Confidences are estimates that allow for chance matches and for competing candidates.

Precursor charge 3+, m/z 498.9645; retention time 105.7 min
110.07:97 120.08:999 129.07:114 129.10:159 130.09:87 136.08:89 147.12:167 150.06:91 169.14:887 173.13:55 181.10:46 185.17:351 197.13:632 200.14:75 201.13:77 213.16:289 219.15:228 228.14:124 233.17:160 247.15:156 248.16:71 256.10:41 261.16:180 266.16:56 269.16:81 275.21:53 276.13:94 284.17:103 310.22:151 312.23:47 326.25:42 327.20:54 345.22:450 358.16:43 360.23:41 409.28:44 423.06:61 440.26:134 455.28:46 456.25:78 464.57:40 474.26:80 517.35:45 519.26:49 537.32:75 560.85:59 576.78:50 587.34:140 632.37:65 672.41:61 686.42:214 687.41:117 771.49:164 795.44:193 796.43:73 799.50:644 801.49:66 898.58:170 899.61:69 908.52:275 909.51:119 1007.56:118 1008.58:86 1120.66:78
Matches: {"GAFVLVLYDEIKK": "50%", "GAFVLVLYDELKK": "50%"}
Precursor neutral mass: 1493.872 Da
Marked peaks under the best match: 147.12 [y1], 275.21 [y2], 632.37 [y5], 795.44 [y6], 908.52 [y7], 1007.56 [y8], 1120.66 [y9], 560.85 [y9^2], 129.07 [b2], 276.13 [b3], 587.34 [b6], 129.10 [y1-H2O], 130.09 [y1-NH3], 358.16 [internal-DEI], 360.23 [internal-FVL], 120.08 [imm(F)], 136.08 [imm(Y)]

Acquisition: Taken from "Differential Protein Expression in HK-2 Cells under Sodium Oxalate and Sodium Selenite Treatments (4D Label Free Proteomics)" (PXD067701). The sample was obtained from Homo sapiens. Experimental condition: strain: HK-2; material: cells. Protease: trypsin. MS instrument: Q Exactive | fragmentation: HCD.